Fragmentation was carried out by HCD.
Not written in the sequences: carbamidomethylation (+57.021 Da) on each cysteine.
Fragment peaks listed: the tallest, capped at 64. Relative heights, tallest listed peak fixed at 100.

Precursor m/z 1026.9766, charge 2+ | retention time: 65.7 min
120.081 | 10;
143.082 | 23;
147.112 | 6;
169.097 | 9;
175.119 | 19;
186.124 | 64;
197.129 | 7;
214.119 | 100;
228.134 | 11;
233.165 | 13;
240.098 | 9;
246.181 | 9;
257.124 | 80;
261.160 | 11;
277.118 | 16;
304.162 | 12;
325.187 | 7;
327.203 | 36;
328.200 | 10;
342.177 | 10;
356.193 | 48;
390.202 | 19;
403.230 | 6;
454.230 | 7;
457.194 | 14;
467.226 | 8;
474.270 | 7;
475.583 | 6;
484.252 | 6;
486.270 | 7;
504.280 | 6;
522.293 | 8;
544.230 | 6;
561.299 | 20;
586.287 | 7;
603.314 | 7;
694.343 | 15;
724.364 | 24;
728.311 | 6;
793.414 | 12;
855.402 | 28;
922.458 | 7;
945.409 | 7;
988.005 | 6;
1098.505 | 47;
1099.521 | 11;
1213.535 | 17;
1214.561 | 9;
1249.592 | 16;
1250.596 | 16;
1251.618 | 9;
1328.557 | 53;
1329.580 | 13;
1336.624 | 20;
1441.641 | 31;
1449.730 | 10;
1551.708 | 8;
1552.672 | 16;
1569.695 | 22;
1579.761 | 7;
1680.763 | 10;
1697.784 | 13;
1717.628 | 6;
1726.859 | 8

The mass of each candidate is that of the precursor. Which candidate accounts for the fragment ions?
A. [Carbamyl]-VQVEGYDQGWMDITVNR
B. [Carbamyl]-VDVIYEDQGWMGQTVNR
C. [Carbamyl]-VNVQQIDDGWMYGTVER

C, that is, [Carbamyl]-VNVQQIDDGWMYGTVER. The counts of b and y ions that match are 2 for A, 2 for B and 17 for C.

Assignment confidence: very strong, 99%
Peaks accounted for: 214.119 NV internal; 257.124 b2; 186.124 NV-CO internal; 1328.557 y11; 356.193 b3; 1098.505 y9; 1441.641 y12; 855.402 y7; 724.364 y6; 143.082 b1; 1569.695 y13; 561.299 y5; 175.119 y1; 1213.535 y10; 1552.672 y13-NH3; 1329.580 b11; 304.162 y2; 228.134 VQ internal; 342.177 NVQ internal; 328.200 a3; 240.098 b2-NH3; 467.226 b4-NH3; 486.270 y4-H2O; 484.252 b4; 403.230 y3; 504.280 y4